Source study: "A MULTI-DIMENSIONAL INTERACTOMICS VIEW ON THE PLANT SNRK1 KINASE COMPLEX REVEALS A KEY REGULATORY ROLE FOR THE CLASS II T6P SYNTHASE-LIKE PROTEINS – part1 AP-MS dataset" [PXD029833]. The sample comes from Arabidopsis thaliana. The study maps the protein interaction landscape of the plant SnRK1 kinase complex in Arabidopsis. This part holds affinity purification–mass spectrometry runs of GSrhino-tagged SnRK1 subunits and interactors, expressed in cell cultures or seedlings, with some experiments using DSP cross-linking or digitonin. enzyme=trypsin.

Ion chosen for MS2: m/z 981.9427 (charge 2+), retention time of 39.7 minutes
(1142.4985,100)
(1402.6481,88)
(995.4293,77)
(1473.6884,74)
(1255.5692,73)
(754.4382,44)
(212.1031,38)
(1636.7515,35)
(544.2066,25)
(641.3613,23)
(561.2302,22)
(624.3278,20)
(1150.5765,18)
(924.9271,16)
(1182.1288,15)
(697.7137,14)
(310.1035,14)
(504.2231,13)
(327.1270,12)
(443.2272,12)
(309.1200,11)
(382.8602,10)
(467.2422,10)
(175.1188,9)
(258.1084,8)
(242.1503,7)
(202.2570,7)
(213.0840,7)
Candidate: NPDYAFLFGGEGHGYYR [confident, 99%]
Modifications: none; Calculated monoisotopic mass: 1961.8697 Da; Precursor error: +0.6 ppm; Cleavages seen: 9 of 16; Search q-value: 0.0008; Source protein: SUPPRESSOR-OF-WHITE-APRICOT/SURP RNA-binding domain containing protein 1 (SWAP1, O49570); Species: Arabidopsis thaliana; Measured neutral mass: 1961.871 Da; Termini: one end was not made by the enzyme
Ion assignments:
* 175.1188 = y1
* 212.1031 = b2
* 309.1200 = b3-H2O
* 310.1035 = b3-NH3
* 327.1270 = b3
* 544.2066 = b5-NH3
* 561.2302 = b5
* 924.9271 = y16^2
* 995.4293 = y9
* 1142.4985 = y10
* 1255.5692 = y11
* 1402.6481 = y12
* 1473.6884 = y13
* 1636.7515 = y14